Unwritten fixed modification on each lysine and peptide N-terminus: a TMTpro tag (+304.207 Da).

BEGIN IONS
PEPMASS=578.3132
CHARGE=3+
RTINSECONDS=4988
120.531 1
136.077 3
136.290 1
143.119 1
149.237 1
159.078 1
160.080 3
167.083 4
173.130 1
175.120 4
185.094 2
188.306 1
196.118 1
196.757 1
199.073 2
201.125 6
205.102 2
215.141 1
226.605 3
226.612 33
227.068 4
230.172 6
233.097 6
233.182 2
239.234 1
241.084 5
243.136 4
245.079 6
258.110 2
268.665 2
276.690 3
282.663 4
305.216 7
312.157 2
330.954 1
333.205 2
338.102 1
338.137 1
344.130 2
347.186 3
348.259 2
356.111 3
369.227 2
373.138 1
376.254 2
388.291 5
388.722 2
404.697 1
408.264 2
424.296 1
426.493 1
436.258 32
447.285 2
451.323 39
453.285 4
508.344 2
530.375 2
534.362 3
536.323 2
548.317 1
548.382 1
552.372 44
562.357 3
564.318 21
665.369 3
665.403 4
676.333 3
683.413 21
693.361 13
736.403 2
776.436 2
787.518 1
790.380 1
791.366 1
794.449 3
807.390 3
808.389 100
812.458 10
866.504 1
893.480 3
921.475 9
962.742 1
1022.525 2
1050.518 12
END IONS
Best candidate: MQEDIEMTK, probability 99%
Mods: only the fixed ones
Theoretical neutral mass: 1731.9032 Da
Explained intensity: 72%
Backbone bonds with an ion: 8 of 8
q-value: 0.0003
Measured neutral mass: 1731.918 Da
Order not fixed by the main ion series: none
Peak assignments:
- 205.102: int MT-CO
- 215.141: int IE-CO
- 227.068: int ED-H2O
- 233.097: int MT
- 243.136: int IE
- 245.079: int ED
- 258.110: int QE
- 276.690: y2++
- 305.216: cleaved tag
- 333.205: y3-H2O++
- 373.138: int QED
- 408.264: a1+
- 436.258: b1+
- 451.323: y1+
- 534.362: y2-H2O+
- 536.323: a2+
- 552.372: y2+
- 564.318: b2+
- 665.369: a3+
- 665.403: y3-H2O+
- 676.333: b3-NH3+
- 683.413: y3+
- 693.361: b3+
- 790.380: b4-H2O+
- 791.366: b4-NH3+
- 794.449: y4-H2O+
- 808.389: b4+
- 812.458: y4+
- 893.480: a5+
- 921.475: b5+
- 1022.525: a6+
- 1050.518: b6+

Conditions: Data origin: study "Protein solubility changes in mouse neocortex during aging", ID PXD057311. Sample organism: Mus musculus. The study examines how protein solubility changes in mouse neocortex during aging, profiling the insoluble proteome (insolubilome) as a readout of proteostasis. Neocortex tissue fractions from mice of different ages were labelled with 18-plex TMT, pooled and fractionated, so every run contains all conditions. Recorded for this sample: run type: fraction series; material: neocortex; fraction: basic pH fraction 54. Protease for the digest: trypsin. Measured on Orbitrap Exploris 480 (HCD).